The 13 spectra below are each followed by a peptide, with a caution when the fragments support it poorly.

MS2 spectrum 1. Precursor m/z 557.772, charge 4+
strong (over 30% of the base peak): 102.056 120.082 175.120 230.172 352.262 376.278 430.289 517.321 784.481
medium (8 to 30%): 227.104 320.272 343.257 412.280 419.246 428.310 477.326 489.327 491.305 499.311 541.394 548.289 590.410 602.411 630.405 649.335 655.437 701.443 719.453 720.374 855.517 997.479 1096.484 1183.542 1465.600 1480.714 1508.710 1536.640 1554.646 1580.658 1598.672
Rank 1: [TMT6plex]-LSSIAEEEGVPEATEMIR, carrying a calcium ion in place of two protons (+37.947 Da) at an undetermined site
How sure: good
Protein match: DNA starvation/stationary phase protection protein (H16_A3108, Q0K738)
Position in protein: 93-110
Peak labels:
517.321	b3
175.120	y1
230.172	cleaved tag
102.056	E immonium
430.289	b2
499.311	b3-H2O
630.405	b4
1183.542	b9
343.257	b1
489.327	a3
419.246	y3
701.443	b5
720.374	y6
649.335	y5
1598.672	y14
548.289	y4
1480.714	a12
1508.710	b12
602.411	a4
412.280	b2-H2O
227.104	int PE
1580.658	y14-H2O

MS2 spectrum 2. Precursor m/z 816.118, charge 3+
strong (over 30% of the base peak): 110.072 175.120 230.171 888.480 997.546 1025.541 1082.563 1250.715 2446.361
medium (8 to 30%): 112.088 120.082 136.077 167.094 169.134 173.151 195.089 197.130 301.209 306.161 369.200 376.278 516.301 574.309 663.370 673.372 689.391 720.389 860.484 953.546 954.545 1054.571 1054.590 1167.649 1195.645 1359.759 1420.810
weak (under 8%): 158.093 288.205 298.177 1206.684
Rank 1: [TMT6plex]-AQSFGPAHGIPVTPAELGLTPR at M+1
How sure: firm
Molecular formula: C108[13C]4H178N29[15N]O31
Calculated mass: 2444.3379 Da
Backbone bonds with an ion: 11 of 21
Protein match: Response regulator transcription factor (H16_A3043, Q0K7A3)
Position in protein: 140-161
Residues whose order the peaks leave open: Q2-S3, P6-A7, P11-V12, P14-P21
Peak labels:
1082.563	b9
1250.715	y12
110.072	H immonium
230.171	cleaved tag
888.480	b7
1025.541	b8
175.120	y1
997.546	a8
720.389	b5
1167.649	a10
120.082	F immonium
860.484	a7
167.094	int HG-CO
197.130	int PV
301.209	b1
195.089	int HG
954.545	y9 13C
953.546	y9
169.134	int PV-CO
516.301	b3
1054.590	y10
112.088	R-NH3 immonium
663.370	b4
1420.810	y14
1195.645	b10
1054.571	a9
298.177	int PVT
158.093	y1-NH3

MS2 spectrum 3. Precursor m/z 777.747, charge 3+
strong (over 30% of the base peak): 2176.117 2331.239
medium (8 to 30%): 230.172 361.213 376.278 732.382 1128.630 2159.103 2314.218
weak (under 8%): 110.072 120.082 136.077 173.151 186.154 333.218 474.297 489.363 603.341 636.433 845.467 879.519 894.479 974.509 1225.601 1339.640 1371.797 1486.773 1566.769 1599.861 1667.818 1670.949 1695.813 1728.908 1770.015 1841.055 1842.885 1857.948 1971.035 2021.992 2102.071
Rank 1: [TMT6plex]-MLEEIGSVDNINEFIK[TMT6plex], carrying a sodium ion in place of a proton (+21.982 Da) at an undetermined site
How sure: good
Protein match: Citrate synthase (cisY, Q0K8G2)
Position in protein: 279-294
Peak labels:
2331.239	parent
230.172	cleaved tag
376.278	y1
732.382	b4
361.213	b1
1599.861	y12
1971.035	y15
120.082	F immonium
1225.601	b9
333.218	a1
1695.813	b13
489.363	y2
603.341	b3
636.433	y3
1728.908	y13
1857.948	y14
1667.818	a13
1486.773	y11
474.297	b2
1842.885	b14
845.467	b5
1339.640	b10
1566.769	b12
879.519	y5

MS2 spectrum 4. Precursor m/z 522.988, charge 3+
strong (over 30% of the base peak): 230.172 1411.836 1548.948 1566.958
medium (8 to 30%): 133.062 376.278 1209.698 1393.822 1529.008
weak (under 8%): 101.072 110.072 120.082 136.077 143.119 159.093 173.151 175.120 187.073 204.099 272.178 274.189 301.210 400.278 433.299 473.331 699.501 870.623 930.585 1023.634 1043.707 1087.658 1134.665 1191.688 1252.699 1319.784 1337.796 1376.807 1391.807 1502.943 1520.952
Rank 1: [TMT6plex]-AVLK[TMT6plex]PEGK[TMT6plex] + a calcium ion in place of two protons (+37.947 Da) (site open)
How sure: tentative
Peak labels:
1566.958	parent
230.172	cleaved tag
376.278	y1
1191.688	b7
1134.665	b6
433.299	y2
301.210	b1
870.623	b4
400.278	b2

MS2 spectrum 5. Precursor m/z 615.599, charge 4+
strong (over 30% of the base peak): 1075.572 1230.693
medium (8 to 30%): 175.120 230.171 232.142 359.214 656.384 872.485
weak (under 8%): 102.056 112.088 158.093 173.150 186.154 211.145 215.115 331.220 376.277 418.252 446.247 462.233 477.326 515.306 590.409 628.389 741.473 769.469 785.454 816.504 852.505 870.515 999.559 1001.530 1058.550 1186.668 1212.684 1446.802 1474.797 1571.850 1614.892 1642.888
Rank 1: [TMT6plex]-RTENEEK[TMT6plex]EPAPELTK[TMT6plex] at M+1
How sure: good
Molecular formula: C98[13C]12H183N24[15N]3O35
Calculated mass: 2457.3684 Da
Backbone bonds with an ion: 6 of 14
Residues whose order the peaks leave open: R1-E8, P11-E12
Peak labels:
230.171	cleaved tag
1446.802	a8
870.515	y6-NH3
1614.892	a10
112.088	R-NH3 immonium
477.326	y2
1474.797	b8
1571.850	b9
376.277	y1
1642.888	b10
102.056	E immonium
816.504	y5
590.409	y3

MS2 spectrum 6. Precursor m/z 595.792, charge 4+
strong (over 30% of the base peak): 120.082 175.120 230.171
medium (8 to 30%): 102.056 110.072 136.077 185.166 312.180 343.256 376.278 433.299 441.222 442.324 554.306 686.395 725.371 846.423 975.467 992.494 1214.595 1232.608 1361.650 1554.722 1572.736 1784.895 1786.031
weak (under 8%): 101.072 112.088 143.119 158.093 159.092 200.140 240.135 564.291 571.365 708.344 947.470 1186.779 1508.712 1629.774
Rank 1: IVEDC[Carbamidomethyl]EK[TMT6plex]EEFFGNIEHR
How sure: firm
Molecular formula: C101[13C]4H159N26[15N]O34S
Calculated mass: 2379.1368 Da
Backbone bonds with an ion: 8 of 16
Protein match: ABC-type transporter, ATPase component: PAAT family (H16_A0475, Q0KEE6)
Position in protein: 214-230
Residues whose order the peaks leave open: I1-E8, G12-N13
Peak labels:
120.082	F immonium
175.120	y1
230.171	cleaved tag
312.180	y2
110.072	H immonium
725.371	y6
441.222	y3
1361.650	b9
1214.595	b8-H2O
185.166	a2
102.056	E immonium
1232.608	b8
554.306	y4
158.093	y1-NH3
112.088	R-NH3 immonium
708.344	y6-NH3
1508.712	b10

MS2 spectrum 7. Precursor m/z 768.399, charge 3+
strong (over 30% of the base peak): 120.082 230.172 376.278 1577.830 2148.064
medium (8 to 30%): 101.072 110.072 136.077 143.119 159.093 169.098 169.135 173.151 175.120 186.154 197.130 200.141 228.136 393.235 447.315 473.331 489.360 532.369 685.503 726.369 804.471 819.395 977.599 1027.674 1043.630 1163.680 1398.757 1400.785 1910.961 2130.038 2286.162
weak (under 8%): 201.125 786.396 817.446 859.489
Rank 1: no peptide assigned

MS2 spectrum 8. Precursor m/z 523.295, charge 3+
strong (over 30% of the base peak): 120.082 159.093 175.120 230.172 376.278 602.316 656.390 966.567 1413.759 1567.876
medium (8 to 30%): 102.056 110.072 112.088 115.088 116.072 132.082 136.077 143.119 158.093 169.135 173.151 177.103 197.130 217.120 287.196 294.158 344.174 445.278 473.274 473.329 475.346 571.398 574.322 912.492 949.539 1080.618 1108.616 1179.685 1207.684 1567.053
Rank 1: [TMT6plex]-GWEPGRPVVWR
How sure: firm
Molecular formula: C71[13C]4H111N20[15N]O16
Calculated mass: 1566.8622 Da
Backbone bonds with an ion: 7 of 10
Protein match: Lytic murein transglycosylase B (mltB, Q0KDG6)
Position in protein: 260-270
Termini: one end was not made by the enzyme
Residues whose order the peaks leave open: P4-R6, P7-V8
Peak labels:
1567.876	parent
175.120	y1
230.172	cleaved tag
966.567	y8
656.390	y5
159.093	W immonium
602.316	b3
1179.685	a9
112.088	R-NH3 immonium
574.322	a3
158.093	y1-NH3
473.274	b2
912.492	b6
287.196	b1
949.539	y8-NH3
1207.684	b9
169.135	int PV-CO
1080.618	a8
445.278	a2
197.130	int PV
1108.616	b8
102.056	E immonium
344.174	y2-NH3

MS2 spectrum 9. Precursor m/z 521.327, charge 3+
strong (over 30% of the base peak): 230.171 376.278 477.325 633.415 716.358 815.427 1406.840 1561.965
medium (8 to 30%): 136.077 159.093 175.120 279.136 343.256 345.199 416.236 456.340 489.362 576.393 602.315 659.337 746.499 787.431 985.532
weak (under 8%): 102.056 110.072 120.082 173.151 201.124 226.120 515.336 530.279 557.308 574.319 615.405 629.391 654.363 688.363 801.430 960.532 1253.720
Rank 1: [TMT6plex]-MGRPFAAILK[TMT6plex]
How sure: tentative
Runners-up: [TMT6plex]-ERM[Oxidation]RAALLK[TMT6plex] [speculative]
Peak labels under the best match:
1561.965	parent
376.278	y1
230.171	cleaved tag
489.362	y2
557.308	b3-NH3
120.082	F immonium
960.532	b7
801.430	b5-NH3
654.363	b4-NH3

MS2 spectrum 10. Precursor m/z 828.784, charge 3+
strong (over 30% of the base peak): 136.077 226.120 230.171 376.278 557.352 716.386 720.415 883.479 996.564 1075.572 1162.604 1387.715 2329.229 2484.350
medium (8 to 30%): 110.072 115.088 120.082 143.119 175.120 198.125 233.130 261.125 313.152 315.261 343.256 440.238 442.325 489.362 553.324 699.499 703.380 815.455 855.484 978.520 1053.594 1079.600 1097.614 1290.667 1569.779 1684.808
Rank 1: [TMT6plex]-LVDYYLTPQSPYVYLGHAR
How sure: good
Molecular formula: C115[13C]4H175N26[15N]O31
Calculated mass: 2483.3052 Da
Backbone bonds with an ion: 16 of 18
Protein match: 2-hydroxychromene-2-carboxylate isomerase (H16_A3134, Q0K712)
Position in protein: 4-22
Residues whose order the peaks leave open: G16-A18
Peak labels:
883.479	b5
136.077	Y immonium
720.415	b4
557.352	b3
1075.572	y9
230.171	cleaved tag
1387.715	y12
1162.604	y10
226.120	int PQ
996.564	b6
716.386	y6
175.120	y1
313.152	int PQS
1097.614	b7
815.455	y7
343.256	b1
855.484	a5
442.325	b2
978.520	y8
440.238	y4
110.072	H immonium
233.130	int PY-CO
261.125	int PY
553.324	y5
1079.600	b7-H2O
315.261	a1
1290.667	y11
198.125	int PQ-CO

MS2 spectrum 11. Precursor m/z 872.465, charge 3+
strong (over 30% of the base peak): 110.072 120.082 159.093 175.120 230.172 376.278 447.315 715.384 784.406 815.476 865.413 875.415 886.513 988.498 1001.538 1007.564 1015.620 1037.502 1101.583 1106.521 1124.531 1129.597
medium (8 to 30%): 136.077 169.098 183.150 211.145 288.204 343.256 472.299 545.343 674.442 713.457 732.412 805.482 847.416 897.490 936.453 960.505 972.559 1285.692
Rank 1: [TMT6plex]-IEQDC[Carbamidomethyl]IILDGVQDAGNVGSILR at M+1
How sure: firm
Molecular formula: C108[13C]4H189N30[15N]O38S
Calculated mass: 2613.3635 Da
Backbone bonds with an ion: 14 of 21
Protein match: RNA methyltransferase (H16_A2040, Q0KA31)
Position in protein: 111-132
Residues whose order the peaks leave open: Q3-D4, L8-D9, G10-V11, G15-V17, G18-I20
Peak labels:
988.498	b6
230.172	cleaved tag
875.415	b5
175.120	y1
886.513	y9
1129.597	y11
1101.583	b7
715.384	b4
1001.538	y10
815.476	y8
288.204	y2
960.505	a6
545.343	y5
343.256	b1
1285.692	y13
847.416	a5
472.299	b2

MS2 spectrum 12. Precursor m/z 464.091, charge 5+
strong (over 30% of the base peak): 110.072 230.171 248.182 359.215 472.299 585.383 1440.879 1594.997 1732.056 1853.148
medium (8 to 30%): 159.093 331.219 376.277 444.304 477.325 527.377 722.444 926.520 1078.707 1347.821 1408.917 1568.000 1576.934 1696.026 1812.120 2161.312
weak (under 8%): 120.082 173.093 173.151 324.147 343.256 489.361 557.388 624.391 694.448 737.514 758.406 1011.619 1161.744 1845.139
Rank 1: [TMT6plex]-ELIHAIK[TMT6plex]DHLQAIK[TMT6plex]
How sure: tentative
Peak labels:
1594.997	y10
110.072	H immonium
1732.056	y11
472.299	b2
359.215	b1
585.383	b3
230.171	cleaved tag
376.277	y1
722.444	b4
444.304	a2
331.219	a1
557.388	a3
489.361	y2
1845.139	y12
694.448	a4

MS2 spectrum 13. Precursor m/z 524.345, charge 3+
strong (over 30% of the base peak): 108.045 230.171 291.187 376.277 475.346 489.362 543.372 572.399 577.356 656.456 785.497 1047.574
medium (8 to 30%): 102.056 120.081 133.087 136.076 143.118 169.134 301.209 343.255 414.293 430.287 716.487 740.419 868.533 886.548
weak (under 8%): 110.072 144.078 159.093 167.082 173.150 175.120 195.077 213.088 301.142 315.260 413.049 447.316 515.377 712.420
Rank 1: [TMT6plex]-LSLIETLPVK[TMT6plex]
How sure: firm
Molecular formula: C68[13C]8H133N13[15N]2O19
Calculated mass: 1570.0111 Da
Backbone bonds with an ion: 9 of 9
Protein match: Phosphoribosylformylglycinamidine cyclo-ligase (purM, Q0K769)
Position in protein: 238-247
Termini: one end was not made by the enzyme
Residues whose order the peaks leave open: none
Peak labels:
572.399	y3
376.277	y1
230.171	cleaved tag
543.372	b3
656.456	b4
785.497	b5
475.346	y2
868.533	b6-H2O
886.548	b6
102.056	E immonium
343.255	b1
430.287	b2
515.377	a3
315.260	a1

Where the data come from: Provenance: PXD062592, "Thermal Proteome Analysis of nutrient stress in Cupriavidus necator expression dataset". The sample was sourced from Cupriavidus necator H16. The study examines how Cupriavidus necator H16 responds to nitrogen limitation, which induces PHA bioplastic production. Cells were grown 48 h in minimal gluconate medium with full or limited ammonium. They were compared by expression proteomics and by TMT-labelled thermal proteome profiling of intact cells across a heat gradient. For digestion, trypsin was used. Spectra from Q Exactive. Note that fragments of known charge are reported as if singly charged.